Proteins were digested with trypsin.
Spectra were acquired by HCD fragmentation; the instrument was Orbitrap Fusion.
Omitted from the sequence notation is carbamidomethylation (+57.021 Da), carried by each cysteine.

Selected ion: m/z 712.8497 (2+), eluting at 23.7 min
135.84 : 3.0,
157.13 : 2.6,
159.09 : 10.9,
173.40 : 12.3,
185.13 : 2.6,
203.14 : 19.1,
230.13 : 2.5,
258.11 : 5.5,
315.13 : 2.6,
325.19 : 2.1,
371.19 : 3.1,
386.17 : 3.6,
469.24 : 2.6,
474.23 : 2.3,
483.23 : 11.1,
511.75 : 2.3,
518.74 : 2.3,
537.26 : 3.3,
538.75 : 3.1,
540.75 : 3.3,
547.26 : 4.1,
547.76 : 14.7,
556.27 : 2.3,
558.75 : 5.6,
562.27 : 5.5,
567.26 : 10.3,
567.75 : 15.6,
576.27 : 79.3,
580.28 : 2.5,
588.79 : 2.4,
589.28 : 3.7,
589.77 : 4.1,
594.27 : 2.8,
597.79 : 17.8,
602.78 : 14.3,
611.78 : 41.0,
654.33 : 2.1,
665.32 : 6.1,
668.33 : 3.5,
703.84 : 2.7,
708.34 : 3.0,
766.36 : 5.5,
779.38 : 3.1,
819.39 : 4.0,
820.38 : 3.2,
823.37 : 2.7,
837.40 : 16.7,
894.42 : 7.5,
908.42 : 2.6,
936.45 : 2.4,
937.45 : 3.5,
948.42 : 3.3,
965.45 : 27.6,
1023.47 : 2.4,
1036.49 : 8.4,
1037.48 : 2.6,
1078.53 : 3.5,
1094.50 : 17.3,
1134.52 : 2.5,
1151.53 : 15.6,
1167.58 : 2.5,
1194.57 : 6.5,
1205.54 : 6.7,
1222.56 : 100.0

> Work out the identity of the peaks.
y2+ 203.14; y12+ 1167.58; b5+ 537.26; b6+ 665.32; b7+ 766.36; b8+ 837.40; b9+ 965.45; b9++ 483.23; b10+ 1094.50; b10++ 547.76; b11+ 1151.53; b11++ 576.27; b12+ 1222.56; b12++ 611.78; b13++ 668.33; y2-H2O+ 185.13; y11-H2O+ 1078.53; b8-H2O+ 819.39; b8-NH3+ 820.38; b9-NH3+ 948.42; b9-H2O++ 474.23; b10-H2O++ 538.75; b11-NH3+ 1134.52; b11-H2O++ 567.26; b11-NH3++ 567.75; b12-NH3+ 1205.54; b12-H2O++ 602.78; a2+ 230.13; a12+ 1194.57; p-H2O++ 703.84; internal QE 258.11; internal QEG 315.13; internal EGAI 371.19; internal AQEG 386.17; immonium W 159.09

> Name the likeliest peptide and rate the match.
WAAAHQTAQEGAIA [very high]

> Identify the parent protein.
Carbon monoxide dehydrogenase small chain (cutS, A0A0D8FW06), residues 147 to 160.

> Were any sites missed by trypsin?
No site was missed.

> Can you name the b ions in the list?
b5, b6, b7, b8, b9, b10, b11, b12 and b13.

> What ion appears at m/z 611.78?
Assignment for m/z 611.78: b12++, i.e. the first 12 residues (WAAAHQTAQEGA), charge 2+.